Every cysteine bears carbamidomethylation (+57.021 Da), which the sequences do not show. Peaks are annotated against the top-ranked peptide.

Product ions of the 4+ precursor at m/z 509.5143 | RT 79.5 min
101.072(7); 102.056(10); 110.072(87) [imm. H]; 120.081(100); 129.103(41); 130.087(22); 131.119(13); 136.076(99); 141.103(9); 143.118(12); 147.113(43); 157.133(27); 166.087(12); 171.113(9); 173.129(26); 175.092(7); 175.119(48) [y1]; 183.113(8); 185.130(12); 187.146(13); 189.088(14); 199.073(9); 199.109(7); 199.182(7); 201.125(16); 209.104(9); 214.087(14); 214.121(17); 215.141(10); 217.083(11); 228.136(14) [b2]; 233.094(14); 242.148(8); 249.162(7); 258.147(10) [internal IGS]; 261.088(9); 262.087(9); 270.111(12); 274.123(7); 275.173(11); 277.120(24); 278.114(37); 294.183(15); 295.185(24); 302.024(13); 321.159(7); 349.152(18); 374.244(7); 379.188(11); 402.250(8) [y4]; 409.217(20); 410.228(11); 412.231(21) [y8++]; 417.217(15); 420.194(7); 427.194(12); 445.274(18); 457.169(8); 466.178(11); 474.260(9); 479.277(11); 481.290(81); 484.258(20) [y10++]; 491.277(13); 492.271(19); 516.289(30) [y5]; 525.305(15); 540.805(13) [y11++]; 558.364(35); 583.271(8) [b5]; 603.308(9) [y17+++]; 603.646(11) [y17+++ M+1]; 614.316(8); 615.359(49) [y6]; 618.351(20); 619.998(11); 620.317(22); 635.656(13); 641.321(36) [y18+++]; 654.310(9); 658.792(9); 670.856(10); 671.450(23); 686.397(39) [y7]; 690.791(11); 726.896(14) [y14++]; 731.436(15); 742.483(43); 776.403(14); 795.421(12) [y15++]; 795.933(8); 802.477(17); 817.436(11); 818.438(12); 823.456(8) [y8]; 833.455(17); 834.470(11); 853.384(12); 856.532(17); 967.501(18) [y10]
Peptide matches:
1) INM[+15.9949]AHLCVIGSHAVNGVAR [99%]
Intensity explained: 24%
Protein match: Glycogen phosphorylase, brain form (PYGB, P11216)
Location: 440-458
Neutral mass: 2034.028 Da
Probably co-isolated: YNALLAVQK, 2+, precursor 510.30. Ions: y1 = 147.113, y2 = 275.173, b2 = 278.114, b3 = 349.152, y5 = 558.364, y6 = 671.450, y7 = 742.483, y8 = 856.532

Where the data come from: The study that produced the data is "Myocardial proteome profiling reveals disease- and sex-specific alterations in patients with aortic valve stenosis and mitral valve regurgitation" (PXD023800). Sample origin: Homo sapiens. Recorded for this sample: run type: pooled QC; method: Q Exactive HF-X, label-free data-dependent acquisition, unfractionated. The peptides result from digestion with trypsin. How were the ions fragmented? By HCD.